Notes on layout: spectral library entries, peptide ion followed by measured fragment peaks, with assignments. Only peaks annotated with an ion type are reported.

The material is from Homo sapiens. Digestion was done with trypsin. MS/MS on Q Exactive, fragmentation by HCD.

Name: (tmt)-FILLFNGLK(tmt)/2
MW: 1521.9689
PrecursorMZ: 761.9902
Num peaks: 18
120.081 43 immonium F
230.170 999 tag ion
349.243 240 a1
376.275 553 y1
377.239 663 b1
462.327 89 a2
489.360 67 y2
490.322 391 b2
546.383 235 y3
603.405 515 b3
643.392 54 y4-NH3
660.426 153 y4
716.493 221 b4
807.493 327 y5
920.573 191 y6
977.604 64 b6
1033.661 268 y7
1146.741 63 y8
Estimated confidence: 0.99

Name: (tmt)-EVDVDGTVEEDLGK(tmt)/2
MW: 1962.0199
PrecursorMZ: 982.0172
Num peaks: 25
230.170 866 tag ion
331.218 279 a1
359.213 670 b1
376.276 257 y1
430.285 104 a2
433.297 433 y2
458.281 173 b2
546.382 651 y3
573.308 999 b3
661.408 233 y4
672.378 176 b4
787.405 674 b5
790.452 170 y5
844.426 81 b6
919.494 238 y6
927.465 79 b7-H2O
945.471 208 b7
1000.545 50 y7-H2O
1018.560 89 y7
1176.628 490 y9
1291.647 174 y10
1390.721 98 y11
1417.661 288 b11
1505.745 218 y12
1530.744 58 b12
Estimated confidence: 0.99